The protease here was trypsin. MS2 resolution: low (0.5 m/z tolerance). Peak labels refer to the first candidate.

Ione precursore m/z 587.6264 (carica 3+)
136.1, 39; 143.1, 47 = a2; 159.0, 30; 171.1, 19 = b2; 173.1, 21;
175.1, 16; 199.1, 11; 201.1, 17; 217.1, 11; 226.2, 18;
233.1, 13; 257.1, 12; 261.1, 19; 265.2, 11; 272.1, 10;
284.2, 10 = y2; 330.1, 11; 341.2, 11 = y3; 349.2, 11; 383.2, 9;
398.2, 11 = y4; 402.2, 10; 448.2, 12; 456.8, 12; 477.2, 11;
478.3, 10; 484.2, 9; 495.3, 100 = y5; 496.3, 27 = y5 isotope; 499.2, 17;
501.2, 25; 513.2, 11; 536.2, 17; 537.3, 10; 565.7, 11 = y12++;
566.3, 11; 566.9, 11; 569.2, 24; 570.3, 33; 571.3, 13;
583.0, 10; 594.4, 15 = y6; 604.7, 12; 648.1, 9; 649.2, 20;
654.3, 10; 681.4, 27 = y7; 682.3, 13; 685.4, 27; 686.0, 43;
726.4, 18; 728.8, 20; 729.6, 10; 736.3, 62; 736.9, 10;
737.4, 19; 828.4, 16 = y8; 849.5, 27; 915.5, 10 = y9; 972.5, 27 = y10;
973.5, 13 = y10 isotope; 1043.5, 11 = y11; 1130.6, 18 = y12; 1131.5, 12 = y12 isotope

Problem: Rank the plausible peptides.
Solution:
#1 GLMESISAGSFSVPGGHK (confidence 0.99)